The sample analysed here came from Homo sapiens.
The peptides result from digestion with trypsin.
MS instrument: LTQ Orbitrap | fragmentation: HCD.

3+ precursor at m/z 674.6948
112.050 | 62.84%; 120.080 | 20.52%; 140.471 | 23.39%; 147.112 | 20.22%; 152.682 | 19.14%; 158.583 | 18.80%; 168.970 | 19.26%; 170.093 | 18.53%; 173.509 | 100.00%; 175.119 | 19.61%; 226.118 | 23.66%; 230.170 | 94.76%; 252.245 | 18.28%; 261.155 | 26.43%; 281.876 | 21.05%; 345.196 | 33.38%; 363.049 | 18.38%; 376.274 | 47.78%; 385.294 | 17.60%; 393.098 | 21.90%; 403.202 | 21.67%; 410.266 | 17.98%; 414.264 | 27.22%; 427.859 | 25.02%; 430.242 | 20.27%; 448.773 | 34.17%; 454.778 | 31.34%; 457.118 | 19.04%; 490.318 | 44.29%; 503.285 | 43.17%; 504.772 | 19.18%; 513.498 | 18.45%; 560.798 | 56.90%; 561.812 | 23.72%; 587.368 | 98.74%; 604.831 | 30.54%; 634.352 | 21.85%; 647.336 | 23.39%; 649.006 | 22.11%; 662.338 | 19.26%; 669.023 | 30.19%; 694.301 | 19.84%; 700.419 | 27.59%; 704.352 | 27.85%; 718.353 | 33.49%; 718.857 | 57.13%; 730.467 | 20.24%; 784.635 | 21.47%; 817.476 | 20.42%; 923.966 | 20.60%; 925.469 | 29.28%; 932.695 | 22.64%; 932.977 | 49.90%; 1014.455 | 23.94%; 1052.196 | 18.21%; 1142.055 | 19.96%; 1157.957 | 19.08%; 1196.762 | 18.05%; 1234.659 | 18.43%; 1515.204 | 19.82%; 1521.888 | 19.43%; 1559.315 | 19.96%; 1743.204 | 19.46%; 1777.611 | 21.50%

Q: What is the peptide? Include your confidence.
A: [+229.1629]-DSTK[+229.1629]DDNSNPGGK[+229.1629]
Match probability: 0.99

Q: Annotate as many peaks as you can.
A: 376.274 is y1, 490.318 is y3, 587.368 is y4, 345.196 is b1, 503.285 is b5^2+, 560.798 is b6^2+, 718.353 is b9^2+, 669.023 is p-NH3^3+, 230.170 is whole tag, 718.857 is b9^2+ isotope

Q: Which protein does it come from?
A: Secretogranin-3 (SCG3, Q8WXD2), residues 385 to 397.

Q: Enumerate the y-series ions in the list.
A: y1, y3 and y4.

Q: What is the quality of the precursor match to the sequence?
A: Taking 674.6951 as the calculated m/z, the error equals -0.4 ppm.